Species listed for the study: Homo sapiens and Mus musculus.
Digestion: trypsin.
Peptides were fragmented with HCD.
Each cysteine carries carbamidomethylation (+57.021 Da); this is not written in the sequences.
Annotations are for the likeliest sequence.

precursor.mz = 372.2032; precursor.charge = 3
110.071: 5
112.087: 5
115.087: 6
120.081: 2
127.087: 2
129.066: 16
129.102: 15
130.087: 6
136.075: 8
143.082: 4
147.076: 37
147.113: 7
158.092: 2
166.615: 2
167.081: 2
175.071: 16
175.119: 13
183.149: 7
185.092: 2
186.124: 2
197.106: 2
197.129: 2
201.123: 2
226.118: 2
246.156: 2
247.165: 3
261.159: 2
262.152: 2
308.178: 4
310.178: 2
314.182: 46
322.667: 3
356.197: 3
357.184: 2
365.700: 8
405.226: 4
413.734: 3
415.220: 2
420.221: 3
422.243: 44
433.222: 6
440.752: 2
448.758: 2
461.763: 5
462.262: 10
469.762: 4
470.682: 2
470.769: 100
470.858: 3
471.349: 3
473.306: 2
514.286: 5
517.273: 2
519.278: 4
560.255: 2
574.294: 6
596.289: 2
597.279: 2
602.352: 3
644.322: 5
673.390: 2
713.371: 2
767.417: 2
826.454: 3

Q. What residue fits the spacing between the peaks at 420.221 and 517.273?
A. The residue mass of proline (P) is 97.053, which matches the gap of 97.052.

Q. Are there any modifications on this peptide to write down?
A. No modification to report.

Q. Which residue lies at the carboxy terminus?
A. Residue: arginine (R).

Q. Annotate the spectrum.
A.
immonium R-NH3	112.087
a2+	147.076
y1-NH3+	158.092
int SP-H2O	167.081
b2+	175.071
y1+	175.119
int SP	185.092
y2+	262.152
y9+++	314.182
y7-NH3++	357.184
y7++	365.700
y8-NH3++	413.734
y4+	420.221
y8++	422.243
y9-H2O++	461.763
y9++	470.769
y10++	514.286
y5+	517.273
y6+	574.294
y7-NH3+	713.371
y8-NH3+	826.454

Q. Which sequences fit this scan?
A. SSPLRGPGTSR
Certainty: almost certain, 99%